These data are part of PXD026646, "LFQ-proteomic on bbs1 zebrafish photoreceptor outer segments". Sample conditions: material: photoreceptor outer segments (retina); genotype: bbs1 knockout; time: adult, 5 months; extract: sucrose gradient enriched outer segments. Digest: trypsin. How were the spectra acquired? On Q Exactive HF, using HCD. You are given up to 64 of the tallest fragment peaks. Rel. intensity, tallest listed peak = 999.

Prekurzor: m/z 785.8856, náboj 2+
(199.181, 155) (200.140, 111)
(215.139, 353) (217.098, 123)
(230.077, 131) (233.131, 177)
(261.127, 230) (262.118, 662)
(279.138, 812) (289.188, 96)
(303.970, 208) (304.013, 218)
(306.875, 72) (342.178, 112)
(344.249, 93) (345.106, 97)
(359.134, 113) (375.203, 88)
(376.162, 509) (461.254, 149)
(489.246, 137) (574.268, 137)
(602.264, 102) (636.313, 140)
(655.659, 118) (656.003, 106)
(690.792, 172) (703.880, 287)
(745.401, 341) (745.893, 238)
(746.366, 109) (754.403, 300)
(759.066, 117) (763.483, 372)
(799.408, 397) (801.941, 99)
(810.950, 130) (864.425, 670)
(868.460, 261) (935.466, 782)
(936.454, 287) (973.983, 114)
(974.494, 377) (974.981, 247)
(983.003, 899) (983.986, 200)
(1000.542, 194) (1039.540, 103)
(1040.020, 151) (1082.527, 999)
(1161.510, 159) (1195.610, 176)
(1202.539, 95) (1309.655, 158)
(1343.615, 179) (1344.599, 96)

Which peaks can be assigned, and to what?
289.188 = y3, 864.425 = y9, 935.466 = y10, 1195.610 = y12, 1309.655 = y13, 262.118 = b2, 376.162 = b3, 489.246 = b4, 636.313 = b5, 200.140 = y2-H2O, 359.134 = b3-NH3, 746.366 = b7-H2O, 461.254 = a4, 342.178 = NNL internal, 375.203 = NLF internal

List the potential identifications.
FNNLFAGGNFAEAAK
Probability: 99%
Other candidates: none